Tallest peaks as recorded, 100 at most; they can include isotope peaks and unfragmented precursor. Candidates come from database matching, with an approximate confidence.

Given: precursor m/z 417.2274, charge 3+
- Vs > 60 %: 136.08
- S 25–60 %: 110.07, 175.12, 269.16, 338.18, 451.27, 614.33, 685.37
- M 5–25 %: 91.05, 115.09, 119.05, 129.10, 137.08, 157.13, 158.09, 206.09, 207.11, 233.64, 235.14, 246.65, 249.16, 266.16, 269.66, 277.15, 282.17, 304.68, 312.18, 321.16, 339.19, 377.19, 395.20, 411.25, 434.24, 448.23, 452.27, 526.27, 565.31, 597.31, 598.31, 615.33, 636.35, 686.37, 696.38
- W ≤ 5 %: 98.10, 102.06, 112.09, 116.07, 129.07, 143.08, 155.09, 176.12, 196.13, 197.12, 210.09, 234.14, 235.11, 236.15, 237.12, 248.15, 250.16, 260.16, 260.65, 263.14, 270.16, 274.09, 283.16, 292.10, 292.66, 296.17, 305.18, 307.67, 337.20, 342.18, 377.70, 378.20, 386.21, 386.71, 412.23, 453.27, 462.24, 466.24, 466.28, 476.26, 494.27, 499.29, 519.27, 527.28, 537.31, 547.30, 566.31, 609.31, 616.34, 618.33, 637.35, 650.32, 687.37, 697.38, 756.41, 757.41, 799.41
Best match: HKEVAAYLYR
P(correct): 99%
Error: -0.9 ppm
Cleavages seen: 8 of 9
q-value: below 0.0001
Measured neutral mass: 1248.660 Da
Residues the ladder does not order: H1-K2
Peak identities: 136.08 imm. Y, 451.27 y3, 614.33 y4, 338.18 y2, 175.12 y1, 110.07 imm. H, 685.37 y5, 615.33 y4 M+1, 452.27 y3 M+1, 249.16 YL-CO internal, 321.16 y2-NH3, 686.37 y5 M+1, 266.16 b2, 207.11 AY-CO internal, 636.35 b6, 115.09 AA-CO internal, 137.08 imm. Y M+1, 339.19 y2 M+1, 565.31 b5, 158.09 y1-NH3, 377.19 b3-H2O, 277.15 YL internal, 395.20 b3, 434.24 y3-NH3, 756.41 y6, 235.11 AY internal, 466.28 a4, 494.27 b4, 618.33 b6-H2O, 616.34 y4 M+2, 143.08 AA internal, 248.15 b2-H2O, 547.30 b5-H2O, 637.35 b6 M+1, 102.06 imm. E, 687.37 y5 M+2, 757.41 y6 M+1, 378.20 b3-H2O M+1, 453.27 y3 M+2, 250.16 YL-CO internal M+1, 283.16 b5++, 566.31 b5 M+1, 112.09 imm. R-NH3, 176.12 y1 M+1, 537.31 a5, 799.41 b7, 307.67 y4++, 476.26 b4-H2O
Likely interfering peptide: YVGSM[Oxidation]VADVHR (3+), giving 263.14 b2, 312.18 y2, 411.25 y3, 526.27 y4, 597.31 y5, 696.38 y6

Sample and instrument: Sample: Dicentrarchus labrax. Sample details: material: liver; time: 85 days of feeding. The peptides come from proteins digested with trypsin. Acquisition was done on Q Exactive.